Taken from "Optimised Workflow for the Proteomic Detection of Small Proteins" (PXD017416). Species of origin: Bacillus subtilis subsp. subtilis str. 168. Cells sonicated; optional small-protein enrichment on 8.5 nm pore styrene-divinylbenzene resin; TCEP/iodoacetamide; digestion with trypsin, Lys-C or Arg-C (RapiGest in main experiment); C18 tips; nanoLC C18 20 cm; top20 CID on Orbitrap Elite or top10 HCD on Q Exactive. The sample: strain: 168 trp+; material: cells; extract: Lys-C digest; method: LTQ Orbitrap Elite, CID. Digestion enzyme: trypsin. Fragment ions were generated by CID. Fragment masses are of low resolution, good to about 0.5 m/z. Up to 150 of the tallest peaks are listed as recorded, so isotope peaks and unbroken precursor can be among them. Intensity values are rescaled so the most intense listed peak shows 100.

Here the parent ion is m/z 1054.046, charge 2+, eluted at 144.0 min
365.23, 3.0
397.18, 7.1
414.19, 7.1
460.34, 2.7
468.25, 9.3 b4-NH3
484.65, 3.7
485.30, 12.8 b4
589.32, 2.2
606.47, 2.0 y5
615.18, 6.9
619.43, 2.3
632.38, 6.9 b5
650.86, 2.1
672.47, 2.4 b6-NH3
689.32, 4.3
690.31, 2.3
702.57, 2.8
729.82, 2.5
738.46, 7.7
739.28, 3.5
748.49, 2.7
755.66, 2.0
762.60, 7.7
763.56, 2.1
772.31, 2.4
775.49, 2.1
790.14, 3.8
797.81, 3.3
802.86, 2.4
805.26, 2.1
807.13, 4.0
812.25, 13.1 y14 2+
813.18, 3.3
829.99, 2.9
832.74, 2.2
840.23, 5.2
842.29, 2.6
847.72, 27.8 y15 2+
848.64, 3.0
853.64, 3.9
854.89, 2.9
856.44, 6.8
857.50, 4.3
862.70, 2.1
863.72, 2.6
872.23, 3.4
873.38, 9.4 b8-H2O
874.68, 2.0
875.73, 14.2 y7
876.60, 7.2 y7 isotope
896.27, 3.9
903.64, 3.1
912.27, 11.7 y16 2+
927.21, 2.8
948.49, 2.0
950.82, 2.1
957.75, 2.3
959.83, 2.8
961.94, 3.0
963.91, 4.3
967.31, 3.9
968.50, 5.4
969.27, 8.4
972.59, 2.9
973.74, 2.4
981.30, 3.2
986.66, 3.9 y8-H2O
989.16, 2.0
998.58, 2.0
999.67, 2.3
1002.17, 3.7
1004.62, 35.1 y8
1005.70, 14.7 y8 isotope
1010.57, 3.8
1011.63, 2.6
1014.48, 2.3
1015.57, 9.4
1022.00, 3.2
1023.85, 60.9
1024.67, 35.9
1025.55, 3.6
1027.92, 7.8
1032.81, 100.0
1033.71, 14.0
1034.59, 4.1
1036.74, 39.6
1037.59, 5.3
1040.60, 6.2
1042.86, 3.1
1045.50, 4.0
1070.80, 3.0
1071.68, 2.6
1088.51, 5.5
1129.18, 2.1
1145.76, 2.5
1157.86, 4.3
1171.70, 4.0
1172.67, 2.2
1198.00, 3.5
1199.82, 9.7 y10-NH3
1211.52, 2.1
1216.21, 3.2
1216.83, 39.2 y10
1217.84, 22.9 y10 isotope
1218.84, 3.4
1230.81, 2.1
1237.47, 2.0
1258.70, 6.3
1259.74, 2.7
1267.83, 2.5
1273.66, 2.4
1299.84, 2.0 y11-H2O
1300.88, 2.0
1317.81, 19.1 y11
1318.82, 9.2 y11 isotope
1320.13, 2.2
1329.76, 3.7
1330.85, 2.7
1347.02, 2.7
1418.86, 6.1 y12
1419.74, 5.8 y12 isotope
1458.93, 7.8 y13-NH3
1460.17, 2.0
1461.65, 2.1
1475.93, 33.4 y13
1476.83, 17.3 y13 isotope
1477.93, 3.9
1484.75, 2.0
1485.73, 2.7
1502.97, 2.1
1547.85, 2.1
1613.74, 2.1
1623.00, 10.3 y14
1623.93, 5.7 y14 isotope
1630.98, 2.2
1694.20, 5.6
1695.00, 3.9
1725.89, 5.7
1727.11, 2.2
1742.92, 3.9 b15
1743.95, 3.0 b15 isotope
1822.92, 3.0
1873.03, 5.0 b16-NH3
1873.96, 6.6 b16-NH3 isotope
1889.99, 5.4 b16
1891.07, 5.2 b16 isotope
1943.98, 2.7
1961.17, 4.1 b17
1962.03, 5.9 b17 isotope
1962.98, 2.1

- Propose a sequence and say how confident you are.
  (+43.01)-QIEAFGTTPDELRQLFAK
Confidence: high
Runners-up: none found

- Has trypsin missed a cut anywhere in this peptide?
  1, located after R13.